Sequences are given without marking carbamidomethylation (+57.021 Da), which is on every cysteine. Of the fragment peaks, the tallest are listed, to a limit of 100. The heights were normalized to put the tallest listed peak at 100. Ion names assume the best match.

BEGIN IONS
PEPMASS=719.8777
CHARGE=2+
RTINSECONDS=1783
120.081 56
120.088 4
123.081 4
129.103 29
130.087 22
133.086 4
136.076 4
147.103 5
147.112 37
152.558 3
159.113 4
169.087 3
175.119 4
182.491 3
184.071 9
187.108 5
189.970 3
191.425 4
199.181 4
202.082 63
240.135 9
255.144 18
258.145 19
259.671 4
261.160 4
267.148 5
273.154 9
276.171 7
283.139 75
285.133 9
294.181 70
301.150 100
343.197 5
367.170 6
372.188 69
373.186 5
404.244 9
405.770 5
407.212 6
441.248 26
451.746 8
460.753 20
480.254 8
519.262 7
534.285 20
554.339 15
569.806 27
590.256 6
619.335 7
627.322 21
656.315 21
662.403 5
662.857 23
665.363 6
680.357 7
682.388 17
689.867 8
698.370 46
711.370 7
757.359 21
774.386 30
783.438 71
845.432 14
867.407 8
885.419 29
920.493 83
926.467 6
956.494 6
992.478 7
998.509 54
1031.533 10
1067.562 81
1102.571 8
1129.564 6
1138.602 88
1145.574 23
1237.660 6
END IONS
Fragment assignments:
mz,ion
120.081,F immonium
129.103,y1-H2O
130.087,y1-NH3
147.112,y1
159.113,SV-CO internal
184.071,b2-H2O
187.108,SV internal
202.082,b2
240.135,SVA-H2O internal
258.145,SVA internal
261.160,LF internal
273.154,a3
276.171,y2-H2O
283.139,b3-H2O
285.133,FH internal
294.181,y2
301.150,b3
343.197,TQL internal
367.170,HTQ internal
372.188,b4
441.248,y3
451.746,y7-H2O^2
460.753,y7^2
480.254,HTQL internal
519.262,b5
534.285,y8^2
554.339,y4
569.806,y9^2
619.335,y10^2
656.315,b6
662.857,y11^2
665.363,y5-NH3
682.388,y5
711.370,parent-NH3^2
757.359,b7
783.438,y6
867.407,b8-H2O
885.419,b8
920.493,y7
998.509,b9
1067.562,y8
1138.602,y9
1145.574,b10
1237.660,y10
Sequence: (carb)-ASVAFHTQLFFK (99%)
Modified residues: carbamylation on the N-terminus
Error: +0.3 ppm
Intensity explained: 82%
Precursor neutral mass: 1437.741 Da

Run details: The sample analysed here came from Homo sapiens. Experimental condition: run type: fraction series; strain: HEK293; material: cells; fraction: 21. The protease here was trypsin. Fragmentation = HCD.